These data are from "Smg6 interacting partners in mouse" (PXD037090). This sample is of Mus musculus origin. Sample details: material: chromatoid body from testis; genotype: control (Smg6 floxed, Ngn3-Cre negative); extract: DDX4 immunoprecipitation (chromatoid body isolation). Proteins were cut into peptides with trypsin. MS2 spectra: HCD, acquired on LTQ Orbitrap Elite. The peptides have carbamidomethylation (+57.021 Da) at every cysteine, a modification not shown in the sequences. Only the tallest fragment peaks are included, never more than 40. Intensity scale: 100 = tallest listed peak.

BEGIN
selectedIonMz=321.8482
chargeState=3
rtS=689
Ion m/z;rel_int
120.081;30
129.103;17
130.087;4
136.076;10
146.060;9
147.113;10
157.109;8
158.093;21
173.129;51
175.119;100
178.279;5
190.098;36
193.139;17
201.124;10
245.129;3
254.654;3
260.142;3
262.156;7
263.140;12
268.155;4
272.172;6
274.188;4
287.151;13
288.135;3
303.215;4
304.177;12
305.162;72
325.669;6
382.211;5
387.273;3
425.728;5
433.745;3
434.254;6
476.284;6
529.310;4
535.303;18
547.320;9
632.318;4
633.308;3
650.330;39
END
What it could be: {"LSLDTMKR": "99%"}
Formula: C40H74N12O13S
Precursor error: +0.9 ppm
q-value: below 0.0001
Residues whose order the peaks leave open: none
Fragment assignments: 175.12 y1 | 173.13 a2 | 650.33 y5 | 158.09 y1-NH3 | 535.30 y4 | 201.12 b2 | 157.11 y1-H2O | 325.67 y5²⁺ | 434.25 y3 | 425.73 y7²⁺ | 382.21 y6²⁺ | 303.22 y2 | 632.32 y5-H2O | 268.16 y4²⁺ | 633.31 y5-NH3 | 260.14 internal MK